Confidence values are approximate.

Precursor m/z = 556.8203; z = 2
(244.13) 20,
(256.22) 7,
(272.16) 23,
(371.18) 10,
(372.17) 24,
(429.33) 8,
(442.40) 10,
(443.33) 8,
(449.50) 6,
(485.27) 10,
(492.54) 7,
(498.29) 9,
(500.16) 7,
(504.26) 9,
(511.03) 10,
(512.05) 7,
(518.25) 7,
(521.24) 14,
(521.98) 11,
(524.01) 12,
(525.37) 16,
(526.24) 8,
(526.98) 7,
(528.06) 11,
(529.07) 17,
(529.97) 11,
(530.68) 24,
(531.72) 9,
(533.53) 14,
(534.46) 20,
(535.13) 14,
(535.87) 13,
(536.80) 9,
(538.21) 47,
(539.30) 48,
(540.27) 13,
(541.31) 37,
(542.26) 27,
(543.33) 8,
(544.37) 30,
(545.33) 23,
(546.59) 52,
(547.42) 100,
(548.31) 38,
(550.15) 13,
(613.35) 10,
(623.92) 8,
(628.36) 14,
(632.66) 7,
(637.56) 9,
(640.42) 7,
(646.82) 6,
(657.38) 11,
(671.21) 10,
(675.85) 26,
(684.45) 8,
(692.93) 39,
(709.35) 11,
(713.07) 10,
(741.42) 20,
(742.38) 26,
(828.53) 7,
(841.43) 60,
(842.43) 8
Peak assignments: 372.17 is y3 +PQK; 485.27 is y4 +L; 542.26 is y5 +G; 613.35 is y6 +A; 742.38 is y7 +E; 841.43 is y8 +V; 272.16 is b2 +(cam)-TL; 371.18 is b3 +V; 500.16 is b4 +E; 628.36 is b6 +AG; 741.42 is b7 +L; 244.13 is a2; 547.42 is precursor-H2O 2+; 543.33 is y5 13C; 842.43 is y8 13C
Ranked matches: {"(cam)-TLVEAGLPQK": "moderate"}
Measured neutral mass: 1111.626 Da

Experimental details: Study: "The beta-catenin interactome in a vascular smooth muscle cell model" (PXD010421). The biological source of the sample is Rattus norvegicus. Conditions of this sample: strain: A10 (ATCC CRL-1476); material: aortic vascular smooth muscle cells; medium: high glucose DMEM with 10% fetal bovine serum; treatment: rabbit serum control pull-down; extract: immunoprecipitate eluate. The protease here was trypsin. Instrument used: LTQ Orbitrap Elite. Fragmentation used: CID. Expect fragment mass errors of up to 0.5 m/z.